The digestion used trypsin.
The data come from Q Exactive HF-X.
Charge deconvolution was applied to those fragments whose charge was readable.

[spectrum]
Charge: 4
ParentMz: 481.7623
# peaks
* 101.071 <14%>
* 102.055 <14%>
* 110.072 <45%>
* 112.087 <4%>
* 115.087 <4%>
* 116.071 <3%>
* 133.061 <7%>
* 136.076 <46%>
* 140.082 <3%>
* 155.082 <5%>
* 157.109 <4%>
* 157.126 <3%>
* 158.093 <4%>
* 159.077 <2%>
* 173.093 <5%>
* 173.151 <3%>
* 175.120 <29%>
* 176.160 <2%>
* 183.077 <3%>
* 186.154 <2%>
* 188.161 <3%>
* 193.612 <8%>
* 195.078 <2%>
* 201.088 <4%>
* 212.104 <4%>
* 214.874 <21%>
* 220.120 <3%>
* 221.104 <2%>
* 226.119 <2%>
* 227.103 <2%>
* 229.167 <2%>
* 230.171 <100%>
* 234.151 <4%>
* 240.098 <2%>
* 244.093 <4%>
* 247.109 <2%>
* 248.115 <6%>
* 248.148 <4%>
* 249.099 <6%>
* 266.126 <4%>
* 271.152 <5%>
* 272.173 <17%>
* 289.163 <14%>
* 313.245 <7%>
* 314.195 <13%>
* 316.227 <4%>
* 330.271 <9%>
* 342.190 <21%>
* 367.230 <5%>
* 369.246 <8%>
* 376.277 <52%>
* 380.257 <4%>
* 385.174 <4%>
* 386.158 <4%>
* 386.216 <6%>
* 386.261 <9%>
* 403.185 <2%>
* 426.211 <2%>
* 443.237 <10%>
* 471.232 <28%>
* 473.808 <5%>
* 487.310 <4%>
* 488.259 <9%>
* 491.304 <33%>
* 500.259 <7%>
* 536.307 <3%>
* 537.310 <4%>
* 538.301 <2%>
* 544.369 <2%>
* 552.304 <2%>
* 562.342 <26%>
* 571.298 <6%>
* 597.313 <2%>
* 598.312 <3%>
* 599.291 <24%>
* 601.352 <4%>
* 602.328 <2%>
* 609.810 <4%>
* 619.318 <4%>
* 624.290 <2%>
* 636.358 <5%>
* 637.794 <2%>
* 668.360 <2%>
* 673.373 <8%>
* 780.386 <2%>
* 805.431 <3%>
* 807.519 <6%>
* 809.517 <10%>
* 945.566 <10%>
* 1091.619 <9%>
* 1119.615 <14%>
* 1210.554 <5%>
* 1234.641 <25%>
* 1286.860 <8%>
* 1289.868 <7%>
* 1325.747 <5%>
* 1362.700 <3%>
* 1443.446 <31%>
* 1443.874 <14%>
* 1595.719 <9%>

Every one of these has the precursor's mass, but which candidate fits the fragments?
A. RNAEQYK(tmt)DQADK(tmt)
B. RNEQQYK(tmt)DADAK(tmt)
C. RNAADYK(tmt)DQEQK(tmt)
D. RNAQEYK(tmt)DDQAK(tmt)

A

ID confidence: 99%
Assignments: 376.277 (y1) | 491.304 (y2) | 562.342 (y3) | 805.431 (y5) | 1325.747 (y7) | 271.152 (b2) | 342.190 (b3) | 471.232 (b4) | 599.291 (b5) | 1119.615 (b7) | 1234.641 (b8) | 1362.700 (b9) | 673.373 (y4-NH3) | 314.195 (a3) | 443.237 (a4) | 571.298 (a5) | 1091.619 (a7) | 601.352 (internal K(tmt)DQ) | 636.358 (internal YK(tmt)D) | 101.071 (imm Q) | 102.055 (imm E) | 112.087 (imm R-NH3) | 136.076 (imm Y) | 230.171 (tag ion)